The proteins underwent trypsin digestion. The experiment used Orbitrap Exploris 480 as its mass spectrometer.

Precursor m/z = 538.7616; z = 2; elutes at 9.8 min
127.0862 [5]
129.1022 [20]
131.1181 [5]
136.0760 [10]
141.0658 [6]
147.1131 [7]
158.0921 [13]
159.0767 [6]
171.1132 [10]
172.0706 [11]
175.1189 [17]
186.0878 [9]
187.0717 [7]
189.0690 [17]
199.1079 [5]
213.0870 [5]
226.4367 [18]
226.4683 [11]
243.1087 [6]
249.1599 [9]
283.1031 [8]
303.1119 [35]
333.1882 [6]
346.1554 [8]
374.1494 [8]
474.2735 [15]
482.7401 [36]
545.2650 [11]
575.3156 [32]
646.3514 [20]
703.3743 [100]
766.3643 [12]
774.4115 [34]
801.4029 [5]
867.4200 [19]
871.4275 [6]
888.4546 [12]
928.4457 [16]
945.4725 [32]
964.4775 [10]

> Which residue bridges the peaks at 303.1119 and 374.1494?
The residue matching the gap of 71.0375 is alanine (A), residue mass 71.0371.

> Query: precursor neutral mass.
Evaluating 2 × (m/z − 1.00728) gives 1075.509 Da.

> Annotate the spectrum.
y1 +R: 175.1189
y5: 575.3156
y6 +A: 646.3514
y7 +G: 703.3743
y8 +A: 774.4115
y9 +N: 888.4546
y10 +G: 945.4725
b2 +MG: 189.0690
b3 +N: 303.1119
b4 +A: 374.1494
y1-NH3: 158.0921
y9-NH3: 871.4275
y10-NH3: 928.4457
a4: 346.1554
internal-TG-H2O: 141.0658
internal-TG: 159.0767
internal-GL: 171.1132
internal-GN: 172.0706
internal-NA: 186.0878
internal-GNA: 243.1087

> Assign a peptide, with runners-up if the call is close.
MGNAGATGLER, 0.99

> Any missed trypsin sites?
No.

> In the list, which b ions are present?
b2, b3 and b4.

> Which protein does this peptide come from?
Collagen alpha-1(XV) chain (COL15A1, P39059), residues 204 to 214.